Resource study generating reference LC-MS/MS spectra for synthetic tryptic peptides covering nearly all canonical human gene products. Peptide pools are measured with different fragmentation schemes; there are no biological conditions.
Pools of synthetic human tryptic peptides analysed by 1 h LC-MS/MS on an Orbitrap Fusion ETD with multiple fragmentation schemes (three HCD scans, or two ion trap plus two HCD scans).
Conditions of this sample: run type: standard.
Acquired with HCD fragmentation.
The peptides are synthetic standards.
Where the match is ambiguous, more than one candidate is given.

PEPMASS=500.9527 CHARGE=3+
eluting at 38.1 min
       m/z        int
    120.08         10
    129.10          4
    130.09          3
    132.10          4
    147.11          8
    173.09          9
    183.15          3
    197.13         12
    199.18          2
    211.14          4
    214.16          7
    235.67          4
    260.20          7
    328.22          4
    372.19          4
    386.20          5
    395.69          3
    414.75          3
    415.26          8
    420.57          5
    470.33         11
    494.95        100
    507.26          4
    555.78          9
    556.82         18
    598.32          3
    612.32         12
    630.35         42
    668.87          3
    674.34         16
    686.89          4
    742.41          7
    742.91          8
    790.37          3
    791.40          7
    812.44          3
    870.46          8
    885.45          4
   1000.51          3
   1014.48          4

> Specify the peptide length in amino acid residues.
Number of residues: 12.

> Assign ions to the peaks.
y1 at 147.11, y2 at 260.20, y4 at 470.33, y4^2+ at 235.67, y9^2+ at 556.82, y10^2+ at 630.35, y10^3+ at 420.57, y11^2+ at 686.89, y1-18 at 129.10, y1-17 at 130.09, b3-17 at 372.19, b7-17 at 885.45, b8-17 at 1014.48, b8-18^2+ at 507.26, b9-18^2+ at 555.78, b10-18^2+ at 612.32, b11-18^2+ at 668.87, a2 at 214.16, p-18^3+ at 494.95, internal PL-28 at 183.15, internal PL at 211.14, imm. F at 120.08

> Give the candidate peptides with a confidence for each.
* QIFLRDEEPLLK 99%